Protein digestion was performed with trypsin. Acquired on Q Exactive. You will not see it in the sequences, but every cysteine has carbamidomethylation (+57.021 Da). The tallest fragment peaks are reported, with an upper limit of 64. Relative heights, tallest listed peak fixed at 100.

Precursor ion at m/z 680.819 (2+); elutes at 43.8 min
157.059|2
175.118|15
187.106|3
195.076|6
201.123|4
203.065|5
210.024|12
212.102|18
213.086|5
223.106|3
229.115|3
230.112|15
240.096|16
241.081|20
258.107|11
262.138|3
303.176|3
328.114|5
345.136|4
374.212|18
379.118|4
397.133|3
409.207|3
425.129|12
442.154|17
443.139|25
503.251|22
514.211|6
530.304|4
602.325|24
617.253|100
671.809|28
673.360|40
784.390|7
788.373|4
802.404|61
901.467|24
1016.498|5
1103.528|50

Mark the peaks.
* 175.118 = y_1+
* 303.176 = y_2+
* 374.212 = y_3+
* 503.251 = y_4+
* 602.325 = y_5+
* 673.360 = y_6+
* 802.404 = y_7+
* 901.467 = y_8+
* 1016.498 = y_9+
* 1103.528 = y_10+
* 258.107 = b_2+
* 345.136 = b_3+
* 784.390 = y_7-H2O+
* 240.096 = b_2-H2O+
* 241.081 = b_2-NH3+
* 328.114 = b_3-NH3+
* 442.154 = b_4-H2O+
* 443.139 = b_4-NH3+
* 230.112 = a_2+
* 671.809 = parent-H2O++
* 201.123 = internal VE-CO
* 203.065 = internal SD
* 229.115 = internal VE

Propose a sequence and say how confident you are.
#1 QESDVEAVEAQR (high)

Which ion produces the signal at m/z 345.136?
Identity of m/z 345.136: b_3+ - the first 3 residues (QES), charge 1+.

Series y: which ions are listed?
y1, y2, y3, y4, y5, y6, y7, y8, y9 and y10.

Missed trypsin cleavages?
It has none.

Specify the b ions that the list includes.
b2 and b3.